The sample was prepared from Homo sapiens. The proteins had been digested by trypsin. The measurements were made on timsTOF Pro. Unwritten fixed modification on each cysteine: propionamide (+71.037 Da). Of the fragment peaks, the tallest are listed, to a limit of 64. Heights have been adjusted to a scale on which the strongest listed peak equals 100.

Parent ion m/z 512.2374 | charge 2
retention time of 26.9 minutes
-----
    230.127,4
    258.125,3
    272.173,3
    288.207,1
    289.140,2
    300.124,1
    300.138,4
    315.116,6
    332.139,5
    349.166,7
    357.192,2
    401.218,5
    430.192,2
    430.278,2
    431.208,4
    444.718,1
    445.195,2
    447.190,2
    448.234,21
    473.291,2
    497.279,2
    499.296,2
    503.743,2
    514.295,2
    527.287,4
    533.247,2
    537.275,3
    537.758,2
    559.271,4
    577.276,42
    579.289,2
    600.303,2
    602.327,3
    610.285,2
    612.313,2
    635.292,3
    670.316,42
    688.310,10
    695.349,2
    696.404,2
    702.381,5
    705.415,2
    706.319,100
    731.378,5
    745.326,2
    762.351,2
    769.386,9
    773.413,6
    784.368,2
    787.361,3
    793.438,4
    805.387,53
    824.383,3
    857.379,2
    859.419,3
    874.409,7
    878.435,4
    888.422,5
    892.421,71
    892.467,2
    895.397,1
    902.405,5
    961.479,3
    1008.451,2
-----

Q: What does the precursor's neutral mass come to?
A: Neutral mass: 1022.460 Da; formula: (m/z − 1.00728) × 2.

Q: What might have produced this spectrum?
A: MSVEEVCR
Probability correct: 0.99

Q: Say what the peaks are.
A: 349.17 is y_2; 448.23 is y_3; 577.28 is y_4; 289.14 is y_4^2; 706.32 is y_5; 805.39 is y_6; 892.42 is y_7; 447.19 is b_4; 332.14 is y_2-NH3; 431.21 is y_3-NH3; 559.27 is y_4-H2O; 688.31 is y_5-H2O; 874.41 is y_7-H2O; 300.14 is b_3-H2O; 445.20 is int. SVEE

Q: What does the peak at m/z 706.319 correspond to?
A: What appears at m/z 706.319 is y_5, namely the last 5 residues (EEVCR), charge 1+.

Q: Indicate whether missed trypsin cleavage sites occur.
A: No.